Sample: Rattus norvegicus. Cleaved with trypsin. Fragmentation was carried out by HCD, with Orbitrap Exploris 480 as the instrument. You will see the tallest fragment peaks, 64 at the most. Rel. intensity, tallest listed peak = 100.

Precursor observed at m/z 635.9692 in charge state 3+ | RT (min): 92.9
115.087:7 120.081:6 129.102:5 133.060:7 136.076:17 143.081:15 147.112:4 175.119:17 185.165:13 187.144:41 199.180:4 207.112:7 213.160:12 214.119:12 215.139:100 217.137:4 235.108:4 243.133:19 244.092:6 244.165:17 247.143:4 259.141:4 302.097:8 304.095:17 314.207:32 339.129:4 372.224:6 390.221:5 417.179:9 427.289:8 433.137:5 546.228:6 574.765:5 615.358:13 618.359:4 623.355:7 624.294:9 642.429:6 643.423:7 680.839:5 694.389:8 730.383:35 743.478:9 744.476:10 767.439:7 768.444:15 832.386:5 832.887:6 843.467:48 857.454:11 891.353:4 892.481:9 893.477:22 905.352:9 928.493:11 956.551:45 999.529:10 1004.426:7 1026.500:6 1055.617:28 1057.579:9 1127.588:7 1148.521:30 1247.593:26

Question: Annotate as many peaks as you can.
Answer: 147.112 [y1]; 244.165 [y2]; 623.355 [y5]; 694.389 [y6]; 857.454 [y7]; 928.493 [y8]; 999.529 [y9]; 1148.521 [y10]; 574.765 [y10++]; 1247.593 [y11]; 624.294 [y11++]; 680.839 [y12++]; 832.386 [y15++]; 243.133 [b2]; 546.228 [b5]; 129.102 [y1-H2O]; 215.139 [a2]; 302.097 [internal-EGD]; 304.095 [internal-GDM]; 417.179 [internal-GDMI]; 433.137 [internal-EGDM]; 136.076 [immonium Y]; 832.887 [y15++ iso1]

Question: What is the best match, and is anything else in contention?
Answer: IEGDMIVC[Methylthio]AAYAHELPK
Probability correct: 0.99
Alternatives: -

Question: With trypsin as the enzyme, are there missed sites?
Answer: There are none.